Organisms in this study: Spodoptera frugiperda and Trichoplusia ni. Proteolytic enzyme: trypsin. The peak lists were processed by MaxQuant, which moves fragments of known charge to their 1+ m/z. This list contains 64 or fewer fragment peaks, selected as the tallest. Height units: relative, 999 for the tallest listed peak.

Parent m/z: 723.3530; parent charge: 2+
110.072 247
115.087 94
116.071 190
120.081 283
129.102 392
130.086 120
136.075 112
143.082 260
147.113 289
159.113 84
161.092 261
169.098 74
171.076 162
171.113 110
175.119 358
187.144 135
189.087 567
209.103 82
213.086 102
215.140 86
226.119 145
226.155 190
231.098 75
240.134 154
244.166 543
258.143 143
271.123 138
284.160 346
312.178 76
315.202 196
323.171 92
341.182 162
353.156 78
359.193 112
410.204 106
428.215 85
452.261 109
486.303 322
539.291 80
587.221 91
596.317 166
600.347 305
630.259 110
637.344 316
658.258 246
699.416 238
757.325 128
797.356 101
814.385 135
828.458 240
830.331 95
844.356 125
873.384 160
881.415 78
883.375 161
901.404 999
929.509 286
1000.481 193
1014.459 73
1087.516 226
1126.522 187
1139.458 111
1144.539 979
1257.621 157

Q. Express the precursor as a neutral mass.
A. By the relation M = (m/z − 1.00728) × 2, M is 1444.691 Da.

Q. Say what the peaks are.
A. 147.113 y1 +K | 244.166 y2 +P | 315.202 y3 +A | 452.261 y4 +H | 539.291 y5 +S | 596.317 y6 +G | 814.385 y7 +W(diox) | 1000.481 y9 +VS | 1087.516 y10 +S | 1144.539 y11 +G | 1257.621 y12 +I | 189.087 b2 +ST | 359.193 b4 +IG | 129.102 y1-H2O | 130.086 y1-NH3 | 226.155 y2-H2O | 797.356 y7-NH3 | 1126.522 y11-H2O | 171.076 b2-H2O | 284.160 b3-H2O | 341.182 b4-H2O | 428.215 b5-H2O | 161.092 a2 | 169.098 AP internal | 171.113 IG internal | 187.144 TI-CO internal | 209.103 HA internal | 215.140 TI internal | 240.134 IGS-H2O internal | 258.143 IGS internal | 353.156 GSHA internal | 110.072 imm(H)

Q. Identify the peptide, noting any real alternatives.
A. STIGSVSW(diox)GSHAPK (90%)